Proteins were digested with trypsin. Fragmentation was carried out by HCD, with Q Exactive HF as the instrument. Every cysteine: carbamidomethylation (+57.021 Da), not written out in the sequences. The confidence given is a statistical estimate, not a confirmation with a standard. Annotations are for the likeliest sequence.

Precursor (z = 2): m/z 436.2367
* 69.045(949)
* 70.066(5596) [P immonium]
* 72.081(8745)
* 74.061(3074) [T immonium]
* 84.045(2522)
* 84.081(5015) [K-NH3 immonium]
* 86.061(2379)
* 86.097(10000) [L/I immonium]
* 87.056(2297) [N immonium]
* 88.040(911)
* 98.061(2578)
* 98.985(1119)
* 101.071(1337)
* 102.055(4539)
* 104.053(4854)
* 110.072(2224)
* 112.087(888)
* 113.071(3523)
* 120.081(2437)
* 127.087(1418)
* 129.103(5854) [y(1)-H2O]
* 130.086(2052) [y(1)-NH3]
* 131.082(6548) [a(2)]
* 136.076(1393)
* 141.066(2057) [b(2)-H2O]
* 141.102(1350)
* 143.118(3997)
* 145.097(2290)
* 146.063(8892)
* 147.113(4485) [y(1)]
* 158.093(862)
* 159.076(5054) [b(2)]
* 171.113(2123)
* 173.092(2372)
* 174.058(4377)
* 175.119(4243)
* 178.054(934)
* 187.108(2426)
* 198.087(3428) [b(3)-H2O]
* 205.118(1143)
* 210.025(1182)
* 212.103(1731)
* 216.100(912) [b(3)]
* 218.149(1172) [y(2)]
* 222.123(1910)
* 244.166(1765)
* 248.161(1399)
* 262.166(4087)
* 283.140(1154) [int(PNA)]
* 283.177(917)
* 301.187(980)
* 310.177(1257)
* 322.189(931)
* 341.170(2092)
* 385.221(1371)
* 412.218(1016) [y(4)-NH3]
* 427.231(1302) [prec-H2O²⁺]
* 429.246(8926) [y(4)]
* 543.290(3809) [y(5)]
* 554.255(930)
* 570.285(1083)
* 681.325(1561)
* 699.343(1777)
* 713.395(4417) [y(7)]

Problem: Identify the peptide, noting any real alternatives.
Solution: GTGLNPNAK
Confidence: 0.99

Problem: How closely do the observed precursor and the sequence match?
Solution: Theory gives m/z 436.2352; the error is then +3.3 ppm.

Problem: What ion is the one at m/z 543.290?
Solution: mz=543.290; ion=y(5); description=the last 5 residues (NPNAK), charge 1+

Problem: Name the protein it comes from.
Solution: La-related protein 4 (LARP4, Q71RC2), residues 12 to 20.